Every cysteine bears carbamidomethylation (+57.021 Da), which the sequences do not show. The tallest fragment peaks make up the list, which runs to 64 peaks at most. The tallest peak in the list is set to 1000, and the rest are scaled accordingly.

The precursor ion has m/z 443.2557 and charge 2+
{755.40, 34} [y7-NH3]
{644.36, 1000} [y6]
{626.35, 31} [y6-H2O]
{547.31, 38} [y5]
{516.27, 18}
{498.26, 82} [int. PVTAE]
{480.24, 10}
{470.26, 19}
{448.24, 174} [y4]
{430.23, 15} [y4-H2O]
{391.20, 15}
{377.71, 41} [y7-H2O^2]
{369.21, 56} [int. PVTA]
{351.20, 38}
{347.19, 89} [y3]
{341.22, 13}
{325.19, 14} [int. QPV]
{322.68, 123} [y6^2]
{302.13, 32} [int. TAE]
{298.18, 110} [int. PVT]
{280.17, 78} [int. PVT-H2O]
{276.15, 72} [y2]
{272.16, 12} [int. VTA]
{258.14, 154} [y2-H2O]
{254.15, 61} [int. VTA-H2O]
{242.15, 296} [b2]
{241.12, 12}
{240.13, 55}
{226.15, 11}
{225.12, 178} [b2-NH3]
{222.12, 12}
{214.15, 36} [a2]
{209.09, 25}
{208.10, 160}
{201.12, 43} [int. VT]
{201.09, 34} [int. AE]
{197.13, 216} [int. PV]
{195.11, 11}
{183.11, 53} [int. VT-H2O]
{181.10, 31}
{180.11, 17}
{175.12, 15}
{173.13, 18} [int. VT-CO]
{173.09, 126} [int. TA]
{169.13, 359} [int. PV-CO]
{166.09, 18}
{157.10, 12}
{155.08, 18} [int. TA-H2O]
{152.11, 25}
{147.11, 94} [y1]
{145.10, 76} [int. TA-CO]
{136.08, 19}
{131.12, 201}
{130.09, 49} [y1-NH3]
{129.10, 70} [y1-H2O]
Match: LQPVTAEK - almost certain, 99%
PTMs: none | Elemental formula: C39H68N10O13 | Calculated monoisotopic mass: 884.4967 Da | Mass error: +0.1 ppm | Share of listed intensity explained: 84% | Bonds covered: 6 of 7 | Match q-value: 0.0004 | Taxon: Mytilus galloprovincialis | Stretches of unproven order: L1-Q2

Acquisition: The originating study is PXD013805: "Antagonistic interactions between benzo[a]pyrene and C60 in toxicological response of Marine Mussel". Material from Mytilus galloprovincialis was analysed. Experimental condition: material: digestive gland. Digestion enzyme: trypsin. The mass spectrometer was LTQ Orbitrap Velos.